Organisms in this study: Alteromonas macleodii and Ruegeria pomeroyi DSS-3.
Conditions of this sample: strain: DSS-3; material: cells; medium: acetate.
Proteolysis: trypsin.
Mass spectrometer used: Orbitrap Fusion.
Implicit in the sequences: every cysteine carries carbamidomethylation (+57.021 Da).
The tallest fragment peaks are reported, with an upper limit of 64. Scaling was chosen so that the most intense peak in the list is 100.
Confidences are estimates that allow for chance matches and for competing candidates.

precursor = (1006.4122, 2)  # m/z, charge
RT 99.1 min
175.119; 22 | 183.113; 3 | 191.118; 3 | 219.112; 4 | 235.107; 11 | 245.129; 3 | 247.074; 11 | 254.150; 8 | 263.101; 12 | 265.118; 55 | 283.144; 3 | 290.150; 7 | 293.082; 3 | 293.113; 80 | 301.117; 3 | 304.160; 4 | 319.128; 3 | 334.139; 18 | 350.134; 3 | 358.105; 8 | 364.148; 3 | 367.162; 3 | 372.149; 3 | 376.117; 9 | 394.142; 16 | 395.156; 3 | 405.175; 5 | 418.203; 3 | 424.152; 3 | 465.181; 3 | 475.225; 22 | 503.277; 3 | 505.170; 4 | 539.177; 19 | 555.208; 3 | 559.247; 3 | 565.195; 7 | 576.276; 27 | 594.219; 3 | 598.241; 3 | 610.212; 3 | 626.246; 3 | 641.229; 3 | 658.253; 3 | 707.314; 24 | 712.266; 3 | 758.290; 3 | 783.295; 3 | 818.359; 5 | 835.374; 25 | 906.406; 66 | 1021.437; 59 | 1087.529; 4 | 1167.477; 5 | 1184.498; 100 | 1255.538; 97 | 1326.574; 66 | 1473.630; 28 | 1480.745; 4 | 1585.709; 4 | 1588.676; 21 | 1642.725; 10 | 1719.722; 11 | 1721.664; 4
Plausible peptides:
* YEMDFAAYDAQMTGNER [99%]
Mods: none
Elemental formula: C85H122N22O31S2
Share of listed intensity explained: 88%
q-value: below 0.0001
Source protein: cysteine-S-conjugate beta-lyase (SPO3220, Q5LNI4)
Taxon: Ruegeria pomeroyi
Residues the ladder does not order: Y1-E2
Marked peaks:
175.119 y1
191.118 FA-CO internal
219.112 FA internal
235.107 AY internal
247.074 MD internal
263.101 DF internal
265.118 a2
290.150 FAA internal
293.113 b2
304.160 y2
334.139 DFA internal
350.134 AYD internal
358.105 EMD-H2O internal
376.117 EMD internal
394.142 MDF internal
405.175 DFAA internal
418.203 y3
424.152 b3
465.181 MDFA internal
475.225 y4
539.177 b4
559.247 y5-NH3
576.276 y5
707.314 y6
835.374 y7
906.406 y8
1021.437 y9
1167.477 y10-NH3
1184.498 y10
1255.538 y11
1326.574 y12
1473.630 y13
1588.676 y14
1719.722 y15